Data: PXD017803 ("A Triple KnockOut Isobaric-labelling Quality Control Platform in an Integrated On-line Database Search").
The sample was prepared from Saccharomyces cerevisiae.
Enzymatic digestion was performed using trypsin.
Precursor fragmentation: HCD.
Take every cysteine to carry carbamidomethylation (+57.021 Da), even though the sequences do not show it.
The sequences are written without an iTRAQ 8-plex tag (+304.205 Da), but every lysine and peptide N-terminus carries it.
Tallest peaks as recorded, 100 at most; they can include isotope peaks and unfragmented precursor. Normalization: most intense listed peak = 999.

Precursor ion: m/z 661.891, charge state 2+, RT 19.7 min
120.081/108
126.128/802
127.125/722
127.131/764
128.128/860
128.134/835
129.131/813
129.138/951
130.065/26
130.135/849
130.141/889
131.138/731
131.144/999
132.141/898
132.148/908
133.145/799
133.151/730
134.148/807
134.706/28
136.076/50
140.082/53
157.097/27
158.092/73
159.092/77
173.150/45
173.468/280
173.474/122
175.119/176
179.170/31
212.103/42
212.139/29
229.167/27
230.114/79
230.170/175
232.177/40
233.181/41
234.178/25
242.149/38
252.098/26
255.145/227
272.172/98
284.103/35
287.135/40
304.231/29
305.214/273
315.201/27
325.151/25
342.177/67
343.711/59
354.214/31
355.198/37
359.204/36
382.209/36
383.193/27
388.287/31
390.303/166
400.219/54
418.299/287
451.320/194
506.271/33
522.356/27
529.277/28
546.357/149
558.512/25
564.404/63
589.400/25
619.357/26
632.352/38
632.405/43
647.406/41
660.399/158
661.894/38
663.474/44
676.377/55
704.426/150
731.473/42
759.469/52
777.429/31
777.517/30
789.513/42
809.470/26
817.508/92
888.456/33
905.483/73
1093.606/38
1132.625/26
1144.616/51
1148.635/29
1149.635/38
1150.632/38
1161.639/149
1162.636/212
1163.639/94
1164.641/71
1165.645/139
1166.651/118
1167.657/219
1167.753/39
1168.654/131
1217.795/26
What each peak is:
- y1-NH3, 158.092
- y1, 175.119
- y2-NH3, 255.145
- y2, 272.172
- whole tag, 305.214
- y3-NH3, 342.177
- y3, 359.204
- a1, 390.303
- b1, 418.299
- y4, 506.271
- b2, 546.357
- y5, 619.357
- b3, 647.406
- precursor++, 661.894
- y6, 676.377
- b4, 704.426
- y7, 777.429
- a5, 789.513
- b5, 817.508
- y8-NH3, 888.456
- y8, 905.483
Suggested sequence: IQTGLFSPR [0.90]
Chemical formula: C53[13C]7H99N16[15N]O16
Explained intensity: 11%
Bond coverage: 8 of 8
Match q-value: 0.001
Protein: Nitrosoguanidine resistance protein SNG1 (SNG1, P46950)
Residues: 89-97
Organism: Saccharomyces cerevisiae
Observed mass: 1321.767 Da
Order taken from the database: none